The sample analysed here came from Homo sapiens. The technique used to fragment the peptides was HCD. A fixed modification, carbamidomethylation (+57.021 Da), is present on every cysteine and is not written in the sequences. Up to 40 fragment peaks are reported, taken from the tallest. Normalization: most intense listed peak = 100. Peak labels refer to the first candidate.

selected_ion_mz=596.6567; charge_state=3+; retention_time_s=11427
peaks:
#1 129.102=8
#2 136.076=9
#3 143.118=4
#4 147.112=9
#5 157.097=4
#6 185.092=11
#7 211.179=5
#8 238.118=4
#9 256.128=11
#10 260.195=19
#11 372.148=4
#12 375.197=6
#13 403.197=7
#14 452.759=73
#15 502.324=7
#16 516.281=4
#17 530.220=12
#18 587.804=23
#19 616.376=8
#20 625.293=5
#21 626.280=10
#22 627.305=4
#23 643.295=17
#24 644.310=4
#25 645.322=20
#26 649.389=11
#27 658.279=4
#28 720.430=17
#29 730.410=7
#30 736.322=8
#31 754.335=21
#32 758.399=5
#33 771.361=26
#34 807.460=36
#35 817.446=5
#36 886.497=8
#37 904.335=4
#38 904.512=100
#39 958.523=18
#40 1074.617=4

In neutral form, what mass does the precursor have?
Taking the proton mass 1.00728 off the m/z and then multiplying by 3 gives 1786.948 Da.

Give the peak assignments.
129.102 = y1-H2O, 147.112 = y1, 157.097 = int(PS-CO), 185.092 = int(PS), 238.118 = int(PSA-H2O), 256.128 = int(PSA), 260.195 = y2, 372.148 = int(QEN), 403.197 = int(PSAF), 452.759 = y8^2, 502.324 = y4, 516.281 = int(PSAFL), 530.220 = b5, 625.293 = b6-H2O, 626.280 = b6-NH3, 643.295 = b6, 645.322 = int(PSAFLE), 649.389 = y5, 720.430 = y6, 754.335 = b8-NH3, 771.361 = b8, 807.460 = y7, 886.497 = y8-H2O, 904.512 = y8, 1074.617 = y10

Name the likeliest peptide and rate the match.
SAQENIAGIPSAFLELK - 0.99